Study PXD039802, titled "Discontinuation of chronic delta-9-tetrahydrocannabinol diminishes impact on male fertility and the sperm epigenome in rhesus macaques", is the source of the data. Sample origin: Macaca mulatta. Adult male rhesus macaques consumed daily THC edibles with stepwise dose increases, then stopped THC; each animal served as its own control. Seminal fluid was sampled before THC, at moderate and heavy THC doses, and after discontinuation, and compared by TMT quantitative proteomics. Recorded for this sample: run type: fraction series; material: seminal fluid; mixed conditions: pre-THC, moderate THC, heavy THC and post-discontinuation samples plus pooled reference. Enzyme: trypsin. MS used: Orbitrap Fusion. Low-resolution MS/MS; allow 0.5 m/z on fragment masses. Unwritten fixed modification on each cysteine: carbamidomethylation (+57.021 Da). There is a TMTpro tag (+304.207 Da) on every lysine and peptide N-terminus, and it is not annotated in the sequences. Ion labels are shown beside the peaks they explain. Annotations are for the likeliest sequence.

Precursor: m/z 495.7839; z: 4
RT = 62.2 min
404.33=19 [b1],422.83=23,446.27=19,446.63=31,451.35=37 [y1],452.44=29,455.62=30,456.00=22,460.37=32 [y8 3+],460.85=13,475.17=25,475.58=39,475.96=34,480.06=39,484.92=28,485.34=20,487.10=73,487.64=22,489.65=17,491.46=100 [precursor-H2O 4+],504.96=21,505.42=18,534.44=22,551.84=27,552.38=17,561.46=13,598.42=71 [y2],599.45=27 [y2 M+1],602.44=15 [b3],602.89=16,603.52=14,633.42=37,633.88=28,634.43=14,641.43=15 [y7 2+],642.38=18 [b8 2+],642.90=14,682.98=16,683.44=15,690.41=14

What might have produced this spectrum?
VPTPHFHYVM(ox)K - 95%

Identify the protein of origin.
Ectonucleotide pyrophosphatase/phosphodiesterase family member 5 (ENPP5, G7MPH5), residues 46 to 56.